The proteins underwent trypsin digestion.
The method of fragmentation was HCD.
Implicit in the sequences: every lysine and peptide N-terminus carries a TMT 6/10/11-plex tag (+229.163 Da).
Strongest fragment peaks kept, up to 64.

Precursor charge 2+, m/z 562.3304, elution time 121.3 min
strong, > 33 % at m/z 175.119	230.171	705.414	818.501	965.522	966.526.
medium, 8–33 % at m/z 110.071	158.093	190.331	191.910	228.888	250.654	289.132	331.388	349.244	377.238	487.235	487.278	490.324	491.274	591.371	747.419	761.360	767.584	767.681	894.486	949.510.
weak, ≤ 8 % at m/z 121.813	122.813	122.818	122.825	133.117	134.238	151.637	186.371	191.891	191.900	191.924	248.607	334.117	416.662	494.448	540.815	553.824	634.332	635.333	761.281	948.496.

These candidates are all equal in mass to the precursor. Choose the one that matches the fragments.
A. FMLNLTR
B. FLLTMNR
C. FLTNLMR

C, peptide FLTNLMR. Tally of matched b and y ions: 3 for A, 5 for B and 8 for C.

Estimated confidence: very high
Identified fragments: 158.093 y(1)-NH3 | 175.119 y(1) | 230.171 whole tag | 289.132 y(2)-NH3 | 349.244 a(1) | 377.238 b(1) | 490.324 b(2) | 591.371 b(3) | 634.332 y(5) | 705.414 b(4) | 747.419 y(6) | 818.501 b(5)